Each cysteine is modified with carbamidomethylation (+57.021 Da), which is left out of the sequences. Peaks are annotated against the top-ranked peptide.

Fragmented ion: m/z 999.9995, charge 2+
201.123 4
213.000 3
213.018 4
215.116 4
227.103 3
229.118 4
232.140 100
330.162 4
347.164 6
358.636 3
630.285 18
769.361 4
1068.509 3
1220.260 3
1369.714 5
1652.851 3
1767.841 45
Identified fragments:
a2 201.123
y2-NH3 215.116
b2 229.118
y2 232.140
b3 330.162
y3 347.164
y6 630.285
y7-NH3 769.361
y9-NH3 1068.509
b12 1369.714
b15 1652.851
b16 1767.841
Best match: VETLGDDIAWIRPGEDGR 0.90
Modifications: none; Theoretical neutral mass: 1997.9807 Da; Error: +1.9 ppm; Neutral mass: 1997.984 Da

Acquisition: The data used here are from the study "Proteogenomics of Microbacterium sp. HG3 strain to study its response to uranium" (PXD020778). Organism: Microbacterium sp. Conditions of this sample: strain: HG3. The digesting enzyme was trypsin. Which instrument? Q Exactive HF.